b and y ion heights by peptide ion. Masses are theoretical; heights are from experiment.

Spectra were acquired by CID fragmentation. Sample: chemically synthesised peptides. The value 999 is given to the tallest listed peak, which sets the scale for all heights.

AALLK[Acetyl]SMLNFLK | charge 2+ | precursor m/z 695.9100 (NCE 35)
256.1656;150 "b3"
260.1969;140 "y2"
313.6972;30 "b6²⁺"
369.2496;140 "b4"
379.2175;20 "b7²⁺"
383.2200;20 "y6²⁺"
407.2653;380 "y3"
426.7360;150 "y7²⁺"
435.7595;679 "b8²⁺"
511.7888;150 "y8²⁺"
521.3082;360 "y4"
539.3552;519 "b5"
566.3152;60 "b10²⁺"
568.3308;230 "y9²⁺"
622.8572;60 "b11²⁺"
624.8729;529 "y10²⁺"
626.3872;180 "b6"
634.3923;260 "y5"
660.3914;50 "y11²⁺"
757.4277;150 "b7"
765.4327;460 "y6"
852.4648;999 "y7"
870.5117;250 "b8"
984.5547;100 "b9"
1022.5703;519 "y8"
1131.6230;170 "b10"
1135.6544;130 "y9"
1244.7072;300 "b11"
1248.7384;30 "y10"

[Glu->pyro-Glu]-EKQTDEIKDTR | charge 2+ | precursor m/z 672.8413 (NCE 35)
240.1343;20 "b2"
276.1666;949 "y2"
368.1928;30 "b3"
391.1936;90 "y3"
469.2405;30 "b4"
519.2885;140 "y4"
535.2617;20 "b9²⁺"
553.2778;50 "y9²⁺"
584.2675;170 "b5"
585.7855;40 "b10²⁺"
632.3726;170 "y5"
713.3101;30 "b6"
761.4152;280 "y6"
826.3941;70 "b7"
876.4421;130 "y7"
954.4891;70 "b8"
977.4898;160 "y8"
1069.5160;999 "b9"
1105.5483;30 "y9"
1170.5637;20 "b10"

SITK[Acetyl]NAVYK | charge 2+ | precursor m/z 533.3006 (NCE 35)
201.1234;110 "b2"
302.1711;50 "b3"
310.1761;190 "y2"
409.2445;60 "y3"
433.2425;999 "y7²⁺"
460.2478;10 "b8²⁺"
472.2766;30 "b4"
480.2816;30 "y4"
489.7846;40 "y8²⁺"
586.3195;10 "b5"
594.3246;170 "y5"
657.3566;40 "b6"
756.4250;80 "b7"
764.4301;140 "y6"
865.4778;699 "y7"
919.4883;90 "b8"

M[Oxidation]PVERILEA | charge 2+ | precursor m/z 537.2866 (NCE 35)
219.0975;51 "y2"
245.0954;72 "b2"
332.1816;31 "y3"
344.1638;93 "b3"
371.6995;62 "b6²⁺"
415.2425;21 "y7²⁺"
428.2415;175 "b7²⁺"
445.2657;10 "y4"
463.7689;62 "y8²⁺"
473.2065;31 "b4"
492.7628;999 "b8²⁺"
601.3668;62 "y5"
629.3076;31 "b5"
730.4094;227 "y6"
742.3916;103 "b6"
829.4778;175 "y7"
855.4757;268 "b7"
926.5306;62 "y8"
984.5182;10 "b8"

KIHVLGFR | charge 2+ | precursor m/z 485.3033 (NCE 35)
175.1190;60 "y1"
242.1863;50 "b2"
322.1874;30 "y2"
364.7137;999 "y6²⁺"
379.2088;240 "y3"
421.2558;460 "y7²⁺"
478.3136;90 "b4"
492.2929;300 "y4"
591.3977;430 "b5"
648.4191;10 "b6"
728.4202;539 "y6"
795.4875;40 "b7"
841.5043;190 "y7"

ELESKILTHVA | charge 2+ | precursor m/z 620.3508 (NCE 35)
189.1234;35 "y2"
243.1339;35 "b2"
326.1823;123 "y3"
372.1765;35 "b3"
427.2299;245 "y4"
434.7662;105 "y8²⁺"
499.2875;88 "y9²⁺"
526.2928;614 "b9²⁺"
540.3140;158 "y5"
555.8295;175 "y10²⁺"
575.8270;999 "b10²⁺"
587.3035;35 "b5"
653.3981;175 "y6"
700.3876;53 "b6"
781.4930;105 "y7"
813.4716;140 "b7"
868.5251;158 "y8"
914.5193;105 "b8"
997.5677;105 "y9"
1051.5782;105 "b9"

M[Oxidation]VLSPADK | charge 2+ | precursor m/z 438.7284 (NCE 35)
147.1128;10 "y1"
247.1111;290 "b2"
262.1397;10 "y2"
315.6765;20 "y6²⁺"
333.1768;10 "y3"
360.1952;290 "b3"
430.2296;350 "y4"
447.2272;20 "b4"
517.2617;480 "y5"
630.3457;999 "y6"
729.4141;40 "y7"
730.3440;40 "b7"

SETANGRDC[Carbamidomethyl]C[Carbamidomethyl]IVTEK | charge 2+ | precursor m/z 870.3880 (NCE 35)
276.1554;40 "y2"
318.1296;30 "b3"
377.2031;340 "y3"
389.1667;20 "b4"
416.1832;30 "b8²⁺"
455.2121;20 "y7²⁺"
476.2715;230 "y4"
496.1985;40 "b9²⁺"
503.2096;40 "b5"
560.2311;60 "b6"
576.2139;100 "b10²⁺"
589.3555;60 "y5"
590.7761;30 "y9²⁺"
619.2868;190 "y10²⁺"
632.7559;80 "b11²⁺"
676.3083;80 "y11²⁺"
682.2901;110 "b12²⁺"
711.8268;80 "y12²⁺"
716.3322;180 "b7"
732.8139;70 "b13²⁺"
749.3862;90 "y6"
762.3507;999 "y13²⁺"
797.3352;160 "b14²⁺"
826.8720;260 "y14²⁺"
831.3591;539 "b8"
909.4169;340 "y7"
991.3898;50 "b9"
1024.4438;130 "y8"
1151.4204;100 "b10"
1180.5449;10 "y9"
1237.5664;120 "y10"
1264.5045;390 "b11"
1351.6093;30 "y11"
1363.5729;859 "b12"
1422.6464;20 "y12"
1464.6206;250 "b13"
1593.6632;270 "b14"